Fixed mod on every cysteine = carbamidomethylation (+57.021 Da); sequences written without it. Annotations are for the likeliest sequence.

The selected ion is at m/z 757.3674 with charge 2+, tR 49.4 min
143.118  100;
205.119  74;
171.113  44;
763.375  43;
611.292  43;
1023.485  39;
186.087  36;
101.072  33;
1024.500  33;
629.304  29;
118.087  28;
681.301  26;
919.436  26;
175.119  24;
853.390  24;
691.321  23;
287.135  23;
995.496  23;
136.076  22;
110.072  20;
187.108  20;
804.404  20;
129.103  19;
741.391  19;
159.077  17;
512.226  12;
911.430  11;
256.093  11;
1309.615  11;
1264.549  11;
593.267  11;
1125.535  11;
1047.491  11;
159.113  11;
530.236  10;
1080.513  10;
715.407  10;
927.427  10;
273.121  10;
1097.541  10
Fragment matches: {"143.118": "a2", "205.119": "y2", "171.113": "b2", "763.375": "b7", "1023.485": "b9", "101.072": "imm. Q", "118.087": "y1", "287.135": "TGQ internal", "995.496": "a9", "136.076": "imm. Y", "187.108": "y2-H2O", "1309.615": "b12", "273.121": "GQS internal"}
Best hit: AVTGYRDPYTGQSV
Posterior probability: 0.85
Other contenders: none of these (prob. 0.15)
Mods: none | Formula: C66H100N18O23 | Precursor mass error: -0.4 ppm | Matched intensity: 49% | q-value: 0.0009 | Organism: Homo sapiens | Neutral mass: 1512.720 Da | Residues whose order the peaks leave open: A1-V2, T3-D7, P8-Y9, T10-Q12

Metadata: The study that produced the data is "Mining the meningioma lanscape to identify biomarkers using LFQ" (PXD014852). The material is from Homo sapiens. Recorded for this sample: material: brain tumor tissue; clinical group: meningioma. The protease here was trypsin. Note that the data were acquired on Q Exactive with HCD fragmentation.